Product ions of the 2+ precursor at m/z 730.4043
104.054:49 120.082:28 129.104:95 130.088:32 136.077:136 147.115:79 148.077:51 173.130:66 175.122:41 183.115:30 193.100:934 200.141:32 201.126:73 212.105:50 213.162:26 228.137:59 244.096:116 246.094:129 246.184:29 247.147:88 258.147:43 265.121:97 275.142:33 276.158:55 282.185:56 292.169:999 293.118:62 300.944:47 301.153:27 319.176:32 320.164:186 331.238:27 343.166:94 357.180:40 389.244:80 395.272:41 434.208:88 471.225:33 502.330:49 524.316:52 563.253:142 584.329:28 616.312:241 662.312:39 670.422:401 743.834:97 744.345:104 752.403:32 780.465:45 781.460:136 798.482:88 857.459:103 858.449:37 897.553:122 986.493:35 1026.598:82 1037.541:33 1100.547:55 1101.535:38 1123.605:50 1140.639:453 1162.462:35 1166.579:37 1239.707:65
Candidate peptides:
#1 [Carbamidomethyl]-YVNEVQPALIEK | 85%
#2 anything else | 15%
Explained intensity: 72%
Bonds covered: 10 of 11
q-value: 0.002
Peak identities:
104.054 49 unassigned
120.082 28 unassigned
129.104 95 y1-H2O
130.088 32 y1-NH3
136.077 136 imm(Y)
147.115 79 y1
148.077 51 unassigned
173.130 66 unassigned
175.122 41 unassigned
183.115 30 unassigned
193.100 934 a1
200.141 32 VQ-CO internal
201.126 73 unassigned
212.105 50 unassigned
213.162 26 unassigned
228.137 59 VQ internal
244.096 116 NE internal
246.094 129 unassigned
246.184 29 unassigned
247.147 88 unassigned
258.147 43 y2-H2O
265.121 97 unassigned
275.142 33 unassigned
276.158 55 y2
282.185 56 PAL internal
292.169 999 a2
293.118 62 unassigned
300.944 47 unassigned
301.153 27 unassigned
319.176 32 unassigned
320.164 186 b2
331.238 27 unassigned
343.166 94 VNE internal
357.180 40 EVQ internal
389.244 80 y3
395.272 41 PALI internal
434.208 88 b3
471.225 33 NEVQ internal
502.330 49 y4
524.316 52 PALIE internal
563.253 142 b4
584.329 28 unassigned
616.312 241 unassigned
662.312 39 unassigned
670.422 401 y6
743.834 97 unassigned
744.345 104 unassigned
752.403 32 unassigned
780.465 45 y7-H2O
781.460 136 y7-NH3
798.482 88 y7
857.459 103 unassigned
858.449 37 unassigned
897.553 122 y8
986.493 35 unassigned
1026.598 82 y9
1037.541 33 unassigned
1100.547 55 unassigned
1101.535 38 unassigned
1123.605 50 y10-NH3
1140.639 453 y10
1162.462 35 unassigned
1166.579 37 unassigned
1239.707 65 y11

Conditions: Sample details: material: bacterial cells; medium: meat simulation medium; time: exponential growth phase. The sample was digested using trypsin. The measurements used Q Exactive HF-X as the mass spectrometer and HCD for fragmentation.